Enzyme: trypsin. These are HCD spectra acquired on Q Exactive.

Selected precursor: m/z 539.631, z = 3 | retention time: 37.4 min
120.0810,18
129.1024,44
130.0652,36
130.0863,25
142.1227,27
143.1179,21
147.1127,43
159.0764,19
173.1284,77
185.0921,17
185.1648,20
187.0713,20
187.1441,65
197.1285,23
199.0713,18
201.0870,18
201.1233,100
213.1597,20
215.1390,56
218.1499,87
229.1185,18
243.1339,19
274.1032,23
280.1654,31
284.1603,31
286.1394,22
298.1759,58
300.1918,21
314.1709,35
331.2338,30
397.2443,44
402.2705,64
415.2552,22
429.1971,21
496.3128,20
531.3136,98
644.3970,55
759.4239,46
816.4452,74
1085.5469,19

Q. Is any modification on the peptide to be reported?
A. No reportable modification.

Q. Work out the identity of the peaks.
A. 147.1127 (y(1)); 218.1499 (y(2)); 331.2338 (y(3)); 402.2705 (y(4)); 531.3136 (y(5)); 644.3970 (y(6)); 759.4239 (y(7)); 816.4452 (y(8)); 215.1390 (b(2)); 415.2552 (b(4)); 129.1024 (y(1)-H2O); 130.0863 (y(1)-NH3); 201.1233 (y(2)-NH3); 1085.5469 (y(11)-H2O); 197.1285 (b(2)-H2O); 298.1759 (b(3)-H2O); 397.2443 (b(4)-H2O); 496.3128 (b(5)-H2O); 187.1441 (a(2)); 159.0764 (internal TG); 187.0713 (internal AD); 201.0870 (internal EA); 229.1185 (internal DI); 243.1339 (internal IE); 274.1032 (internal DTG); 286.1394 (internal VAD); 300.1918 (internal TVV); 314.1709 (internal IEA); 429.1971 (internal DIEA)

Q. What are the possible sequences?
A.
1. LTTVVADTGDIEAIAK - very high

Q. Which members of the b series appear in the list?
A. b2 and b4.

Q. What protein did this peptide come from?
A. Transaldolase (tal, B6ERE2), residues 11 to 26.